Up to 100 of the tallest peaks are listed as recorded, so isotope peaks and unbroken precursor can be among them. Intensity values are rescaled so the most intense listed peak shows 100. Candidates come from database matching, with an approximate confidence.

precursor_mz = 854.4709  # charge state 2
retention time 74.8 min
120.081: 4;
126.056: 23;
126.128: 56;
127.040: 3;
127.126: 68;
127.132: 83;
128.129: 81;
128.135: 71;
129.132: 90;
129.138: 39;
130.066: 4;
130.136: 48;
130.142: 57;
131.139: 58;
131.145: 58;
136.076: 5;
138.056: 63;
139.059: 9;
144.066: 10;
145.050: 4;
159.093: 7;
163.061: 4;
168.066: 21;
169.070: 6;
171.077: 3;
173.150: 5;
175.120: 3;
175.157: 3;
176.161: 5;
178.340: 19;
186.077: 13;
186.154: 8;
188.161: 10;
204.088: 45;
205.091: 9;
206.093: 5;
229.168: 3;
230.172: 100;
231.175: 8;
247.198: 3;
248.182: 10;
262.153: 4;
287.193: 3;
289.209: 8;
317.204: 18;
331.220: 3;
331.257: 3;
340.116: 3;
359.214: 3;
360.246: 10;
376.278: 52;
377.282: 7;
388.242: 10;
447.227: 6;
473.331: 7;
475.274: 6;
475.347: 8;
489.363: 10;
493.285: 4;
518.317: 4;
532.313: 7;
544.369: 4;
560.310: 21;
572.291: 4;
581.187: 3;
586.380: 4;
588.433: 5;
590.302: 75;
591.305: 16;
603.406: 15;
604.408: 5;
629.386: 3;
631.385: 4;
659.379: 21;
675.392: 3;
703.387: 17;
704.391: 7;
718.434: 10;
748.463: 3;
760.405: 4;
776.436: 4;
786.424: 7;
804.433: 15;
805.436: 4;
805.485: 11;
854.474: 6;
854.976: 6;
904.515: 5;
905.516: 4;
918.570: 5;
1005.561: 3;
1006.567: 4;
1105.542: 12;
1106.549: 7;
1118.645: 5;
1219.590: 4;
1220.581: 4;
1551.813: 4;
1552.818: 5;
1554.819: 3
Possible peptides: {"(+229.16)-SASDLTWDNLK(+229.16)": "99%"}
PTMs: a TMT 6/10/11-plex tag on the N-terminus and a TMT 6/10/11-plex tag on K11; Elemental formula: C70[13C]8H124N16[15N]2O24; Calculated monoisotopic mass: 1706.9245 Da; Error: +1.6 ppm; Share of listed intensity explained: 72%; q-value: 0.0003; Species: Homo sapiens; Measured neutral mass: 1706.927 Da
Annotation:
ion	m/z
tag reporter	126.128
tag reporter	127.126
tag reporter	127.132
tag reporter	128.129
tag reporter	128.135
tag reporter	129.132
tag reporter	129.138
tag reporter	130.136
tag reporter	130.142
tag reporter	131.139
tag reporter	131.145
imm W	159.093
intact tag	230.172
intact tag isotope	231.175
a1+	289.209
b1+	317.204
a2+	360.246
y1+	376.278
y1+ isotope	377.282
b2+	388.242
b3+	475.274
y2+	489.363
b4-H2O+	572.291
y3-NH3+	586.380
b4+	590.302
b4+ isotope	591.305
y3+	603.406
y3+ isotope	604.408
a5+	675.392
b5+	703.387
b5+ isotope	704.391
y4+	718.434
a6+	776.436
b6-H2O+	786.424
b6+	804.433
b6+ isotope	805.436
prec++	854.474
prec++ isotope	854.976
y5+	904.515
y5+ isotope	905.516
y6+	1005.561
y6+ isotope	1006.567
b8+	1105.542
b8+ isotope	1106.549
y7+	1118.645
b9+	1219.590

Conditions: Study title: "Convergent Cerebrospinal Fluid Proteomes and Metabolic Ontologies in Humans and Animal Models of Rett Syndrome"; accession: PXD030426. The study's record names Homo sapiens and Rattus norvegicus. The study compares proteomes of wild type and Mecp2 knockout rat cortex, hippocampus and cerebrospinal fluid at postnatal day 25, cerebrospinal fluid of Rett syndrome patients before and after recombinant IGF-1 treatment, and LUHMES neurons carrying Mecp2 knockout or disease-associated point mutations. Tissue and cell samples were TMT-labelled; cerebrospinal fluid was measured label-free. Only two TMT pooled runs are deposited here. The digest was prepared with trypsin. Run on Orbitrap Fusion Lumos, fragmented with HCD.